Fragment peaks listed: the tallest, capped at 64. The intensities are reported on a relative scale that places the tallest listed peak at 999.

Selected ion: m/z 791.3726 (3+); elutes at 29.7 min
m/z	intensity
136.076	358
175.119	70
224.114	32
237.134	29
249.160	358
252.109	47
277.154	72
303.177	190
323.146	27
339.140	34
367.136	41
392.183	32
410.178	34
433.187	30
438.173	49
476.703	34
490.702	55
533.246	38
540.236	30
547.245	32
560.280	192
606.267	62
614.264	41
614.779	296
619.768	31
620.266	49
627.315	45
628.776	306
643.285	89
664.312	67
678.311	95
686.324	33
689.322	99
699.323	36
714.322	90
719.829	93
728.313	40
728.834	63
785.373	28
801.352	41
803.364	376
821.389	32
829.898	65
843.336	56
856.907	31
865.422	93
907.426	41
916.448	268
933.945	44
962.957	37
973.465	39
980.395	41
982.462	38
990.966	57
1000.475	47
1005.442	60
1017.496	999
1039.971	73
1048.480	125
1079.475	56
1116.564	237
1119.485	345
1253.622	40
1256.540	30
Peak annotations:
y1: 175.12
y2: 303.18
y5: 560.28
y6: 689.32
y7: 803.36
y8: 916.45
y9: 1017.50
y10: 1116.56
y11: 1253.62
y11++: 627.32
y15++: 829.90
y16++: 865.42
y17++: 933.95
y19++: 990.97
y20++: 1048.48
y20+++: 699.32
b2: 277.15
b3: 392.18
b6: 643.29
b7: 714.32
b8: 801.35
b10: 1005.44
b11: 1119.49
b12: 1256.54
b12++: 628.78
b13++: 678.31
b14++: 728.83
b15++: 785.37
y9-NH3: 1000.48
y15-NH3++: 821.39
y16-NH3++: 856.91
y19-NH3++: 982.46
y20-NH3++: 1039.97
b12-H2O++: 619.77
b12-NH3++: 620.27
b14-H2O++: 719.83
a2: 249.16
a7: 686.32
internal NH-CO: 224.11
internal HV: 237.13
internal NH: 252.11
internal GGHA: 323.15
internal DGGH: 367.14
Imm-Y: 136.08
Candidate sequences:
* YLDGGHASGFNHVTINEGAEQR, high
Modified residues: none
Elemental formula: C101H150N32O35
Theoretical neutral mass: 2371.0941 Da
Measured neutral mass: 2371.096 Da

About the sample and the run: The peptides result from digestion with trypsin. Instrument for these spectra: Orbitrap Fusion.